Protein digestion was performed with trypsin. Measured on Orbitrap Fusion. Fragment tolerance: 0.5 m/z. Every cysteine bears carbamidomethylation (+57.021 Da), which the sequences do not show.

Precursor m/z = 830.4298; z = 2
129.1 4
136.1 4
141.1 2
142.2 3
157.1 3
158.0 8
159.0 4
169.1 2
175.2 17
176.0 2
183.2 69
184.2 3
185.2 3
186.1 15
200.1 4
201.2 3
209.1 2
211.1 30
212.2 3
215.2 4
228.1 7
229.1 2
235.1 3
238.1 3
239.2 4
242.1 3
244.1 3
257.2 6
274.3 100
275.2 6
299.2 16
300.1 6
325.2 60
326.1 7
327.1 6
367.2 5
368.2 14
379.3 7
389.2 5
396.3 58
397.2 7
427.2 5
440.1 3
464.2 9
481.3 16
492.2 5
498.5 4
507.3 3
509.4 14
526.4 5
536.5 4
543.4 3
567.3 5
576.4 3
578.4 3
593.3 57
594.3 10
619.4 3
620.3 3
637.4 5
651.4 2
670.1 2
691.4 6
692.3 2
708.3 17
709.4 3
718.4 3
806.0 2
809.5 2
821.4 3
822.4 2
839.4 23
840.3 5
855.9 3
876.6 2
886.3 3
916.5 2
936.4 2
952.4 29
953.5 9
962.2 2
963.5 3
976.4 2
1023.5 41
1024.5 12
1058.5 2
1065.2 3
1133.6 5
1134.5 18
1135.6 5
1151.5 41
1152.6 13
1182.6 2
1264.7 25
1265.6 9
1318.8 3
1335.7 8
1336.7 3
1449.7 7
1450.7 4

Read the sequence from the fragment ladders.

Precursor m/z 830.4298 at 2+ works out to 1658.845 Da neutral mass.

y-ion series, C-terminus onward, starting at 19.018 (water plus a proton):
y1 175.2: +156.2 = R
y2 274.3: +99.1 = V
y3 389.2: +114.9 = D
y5 593.3: +204.1 = possibly F + G, or G + M(+15.99)
y6 708.3: +115.0 = D
y7 839.4: +131.1 = M
y8 952.4: +113.0 = L/I
y9 1023.5: +71.1 = A
y10 1151.5: +128.0 = K/Q
y11 1264.7: +113.2 = L/I
y12 1335.7: +71.0 = A
y13 1449.7: +114.0 = N
MH+ - last y ion: 210.2 = possibly L/I + P

In the b series, reading runs from the N-terminus and begins at a proton (1.007):
b2 211.1: +210.1 = possibly L/I + P
b3 325.2: +114.1 = N
b4 396.3: +71.1 = A
b5 509.4: +113.1 = L/I
b6 637.4: +128.0 = K/Q

Combined: [210.1 Da]NAL(K/Q)ALMD[204.1 Da]DVR. These steps give only the mass of each gap. I and L are not distinguished.

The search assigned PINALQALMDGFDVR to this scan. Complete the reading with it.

The gap of 210.1 is PI, calculated 210.137.
The gap of 204.1 is GF, calculated 204.090.
Calculated mass 1658.845 Da; observed 1658.845 Da.

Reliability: very strong
Assignments:
274.3	y2
183.2	a2
325.2	b3
396.3	b4
593.3	y5
1023.5	y9
1151.5	y10
211.1	b2
952.4	y8
1264.7	y11
839.4	y7
1134.5	y10-NH3
175.2	y1
708.3	y6
481.3	a5
368.2	a4
509.4	b5
1152.6	y10 isotope
1024.5	y9 isotope
594.3	y5 isotope
1265.6	y11 isotope
953.5	y8 isotope
1335.7	y12
379.3	b4-NH3
1449.7	y13
397.2	b4 isotope
257.2	y2-NH3
840.3	y7 isotope
389.2	y3
1133.6	y10-H2O
1135.6	y10-NH3 isotope
637.4	b6
1450.7	y13 isotope
157.1	y1-H2O
620.3	b6-NH3
1336.7	y12 isotope
709.4	y6 isotope
619.4	b6-H2O